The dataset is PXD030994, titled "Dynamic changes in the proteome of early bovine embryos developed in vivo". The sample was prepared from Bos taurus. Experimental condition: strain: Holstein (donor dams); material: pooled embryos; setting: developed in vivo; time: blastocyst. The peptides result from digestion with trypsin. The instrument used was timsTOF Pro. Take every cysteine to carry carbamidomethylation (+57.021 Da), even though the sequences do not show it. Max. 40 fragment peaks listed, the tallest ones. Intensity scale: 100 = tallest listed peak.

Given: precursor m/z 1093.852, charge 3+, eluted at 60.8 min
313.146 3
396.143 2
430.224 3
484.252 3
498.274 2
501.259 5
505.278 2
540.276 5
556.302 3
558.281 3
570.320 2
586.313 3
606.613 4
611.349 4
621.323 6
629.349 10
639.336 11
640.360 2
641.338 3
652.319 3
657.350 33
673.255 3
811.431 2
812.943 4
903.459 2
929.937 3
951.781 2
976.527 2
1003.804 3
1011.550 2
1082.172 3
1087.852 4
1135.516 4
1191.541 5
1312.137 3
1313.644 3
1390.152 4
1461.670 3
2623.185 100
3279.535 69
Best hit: TVASAAGVPGSLPDSGLEESSHSNYTITTSSTR - very likely, 90%
PTMs: none
Bond coverage: 8 of 32
Protein: Desmoglein 2 (DSG2, A0AAA9RYG1)
Location: 1225-1257
Protein's organism: Bos taurus
Measured neutral mass: 3278.534 Da
Residues whose order the peaks leave open: T1-A5, P9-G10, P13-I27, T28-R33
Ion assignments: 430.224 is b5, 501.259 is b6, 540.276 is b7-H2O, 558.281 is b7, 639.336 is b8-H2O, 652.319 is y6, 657.350 is b8, 811.431 is b10, 1011.550 is b12, 1087.852 is precursor-H2O+++, 1191.541 is y22++, 1390.152 is y27++, 2623.185 is y25, 3279.535 is precursor